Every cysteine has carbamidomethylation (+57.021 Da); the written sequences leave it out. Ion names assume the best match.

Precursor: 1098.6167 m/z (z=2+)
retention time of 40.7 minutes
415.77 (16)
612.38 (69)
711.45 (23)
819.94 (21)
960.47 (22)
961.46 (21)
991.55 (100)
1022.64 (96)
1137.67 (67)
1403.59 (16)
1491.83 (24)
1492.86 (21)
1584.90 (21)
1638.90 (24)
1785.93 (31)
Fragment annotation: 612.38: y6, 711.45: y7 +V, 1491.83: y12, 1638.90: y13 +F, 991.55: y16²⁺ +PVF
Best candidate: TLPVFFK[+226.0776]DPTLVPAVVAR
ID confidence: 40%
Alternative assignments: anything else (confidence 60%)
Observed mass: 2195.219 Da

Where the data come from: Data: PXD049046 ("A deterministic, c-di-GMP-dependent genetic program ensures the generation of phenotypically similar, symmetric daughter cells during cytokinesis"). Sample origin: Myxococcus xanthus. Sample conditions: material: cells; treatment: biotin 100 µM and cephalexin 35 µg/ml; time: 4 h; medium: 1% CTT liquid medium; extract: streptavidin enrichment of biotinylated proteins, on-bead tryptic digest. For digestion, trypsin was used. Instrument = Orbitrap Exploris 480; fragmentation = HCD.